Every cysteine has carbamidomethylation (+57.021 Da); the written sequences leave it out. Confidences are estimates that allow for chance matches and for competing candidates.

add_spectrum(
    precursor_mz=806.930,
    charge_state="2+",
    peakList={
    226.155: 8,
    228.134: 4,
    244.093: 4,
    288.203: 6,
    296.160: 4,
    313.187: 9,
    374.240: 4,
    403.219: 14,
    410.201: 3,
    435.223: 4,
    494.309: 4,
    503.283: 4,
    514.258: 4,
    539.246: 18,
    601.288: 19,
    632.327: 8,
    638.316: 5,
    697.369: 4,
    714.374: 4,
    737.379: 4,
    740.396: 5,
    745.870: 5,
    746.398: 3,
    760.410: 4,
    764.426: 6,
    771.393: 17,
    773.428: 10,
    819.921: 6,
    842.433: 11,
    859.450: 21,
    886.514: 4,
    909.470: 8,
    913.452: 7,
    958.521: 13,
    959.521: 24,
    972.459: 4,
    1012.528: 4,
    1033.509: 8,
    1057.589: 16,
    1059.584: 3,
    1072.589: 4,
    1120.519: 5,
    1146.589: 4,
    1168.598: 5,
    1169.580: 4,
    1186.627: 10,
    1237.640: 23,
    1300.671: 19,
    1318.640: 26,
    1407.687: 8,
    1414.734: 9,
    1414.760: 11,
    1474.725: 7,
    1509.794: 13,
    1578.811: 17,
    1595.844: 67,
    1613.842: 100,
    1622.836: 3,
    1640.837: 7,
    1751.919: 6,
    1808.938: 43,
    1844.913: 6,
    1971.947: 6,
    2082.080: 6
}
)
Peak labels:
859.45	y8+
1300.67	y12+
539.25	b5-NH3+
1057.59	y10+
958.52	y9+
842.43	y8-NH3+
1186.63	y11+
313.19	b3+
632.33	y6+
638.32	b6-NH3+
228.13	internal GVA
737.38	b7-NH3+
503.28	y5+
296.16	b3-NH3+
374.24	y4+
410.20	b4-NH3+
Call: QALNEVVNLEEGVAK
ID confidence: near certain, 99%
PTMs: none | Chemical formula: C69H117N19O25 | Calculated monoisotopic mass: 1611.8468 Da | Cleavages seen: 8 of 14 | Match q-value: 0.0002 | Protein match: alkaline phosphatase (NEMVEDRAFT_v1g162264, A7RSL3) | Position in protein: 355-369 | Protein's organism: Nematostella vectensis | Observed mass: 1611.845 Da | Stretches of unproven order: Q1-L3, N8-L9, G12-K15

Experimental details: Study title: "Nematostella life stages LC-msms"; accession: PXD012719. Sample: Nematostella vectensis. Peptides were generated by digestion with trypsin. For these measurements the instrument was Q Exactive. Multiply charged fragments may be listed at their singly charged m/z, since the data were charge-deconvoluted.